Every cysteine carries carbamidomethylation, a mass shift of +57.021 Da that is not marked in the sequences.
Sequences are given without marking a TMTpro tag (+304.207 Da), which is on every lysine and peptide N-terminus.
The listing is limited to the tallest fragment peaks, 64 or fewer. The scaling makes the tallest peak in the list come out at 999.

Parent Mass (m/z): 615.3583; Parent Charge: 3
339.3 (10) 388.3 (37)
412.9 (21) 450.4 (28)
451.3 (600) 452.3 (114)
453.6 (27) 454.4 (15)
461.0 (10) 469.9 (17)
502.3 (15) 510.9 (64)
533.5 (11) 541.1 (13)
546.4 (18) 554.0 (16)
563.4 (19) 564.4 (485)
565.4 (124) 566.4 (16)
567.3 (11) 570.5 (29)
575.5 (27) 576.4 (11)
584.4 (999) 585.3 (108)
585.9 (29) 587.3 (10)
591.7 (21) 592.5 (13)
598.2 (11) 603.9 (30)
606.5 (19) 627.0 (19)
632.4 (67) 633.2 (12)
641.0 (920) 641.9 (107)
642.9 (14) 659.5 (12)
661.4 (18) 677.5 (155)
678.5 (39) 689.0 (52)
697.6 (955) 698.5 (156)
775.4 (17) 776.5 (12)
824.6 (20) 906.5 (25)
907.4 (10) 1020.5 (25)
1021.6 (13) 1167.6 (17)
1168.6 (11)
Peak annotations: y1 +K at 451.3, y2 +L at 564.4, y3 +L at 677.5, y4 +F at 824.6, y4(2+) at 412.9, b4(2+) at 388.3, b5 +M at 906.5, b6 +N at 1020.5, b6(2+) at 510.9, b7 +F at 1167.6, b7(2+) at 584.4, b8(2+) +L at 641.0, b9(2+) +L at 697.6, b7-H2O(2+) at 575.5, y1+i at 452.3, y2+i at 565.4, y3+i at 678.5, b5+i at 907.4, b6+i at 1021.6, b7+i at 1168.6
Best match: DIQNMNFLLK (prob. 99%)
PTMs: only the fixed ones
Formula: C71[13C]14H140N16[15N]4O22S
Calculated mass: 1843.0523 Da
Explained intensity: 82%
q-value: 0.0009
Protein match: Kinectin (KTN1, Q86UP2)
Taxon: Homo sapiens
Observed mass: 1843.053 Da

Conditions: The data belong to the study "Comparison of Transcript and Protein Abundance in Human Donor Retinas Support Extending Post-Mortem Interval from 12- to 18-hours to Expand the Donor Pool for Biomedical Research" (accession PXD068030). The sample under study is from Homo sapiens. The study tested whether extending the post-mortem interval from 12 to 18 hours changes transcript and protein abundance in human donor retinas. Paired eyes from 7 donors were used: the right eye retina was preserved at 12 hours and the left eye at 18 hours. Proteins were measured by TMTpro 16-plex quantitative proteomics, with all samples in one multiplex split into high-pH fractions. Proteolytic enzyme: trypsin. Instrument and fragmentation method: Orbitrap Eclipse, CID. MS2 resolution: low (0.5 m/z tolerance).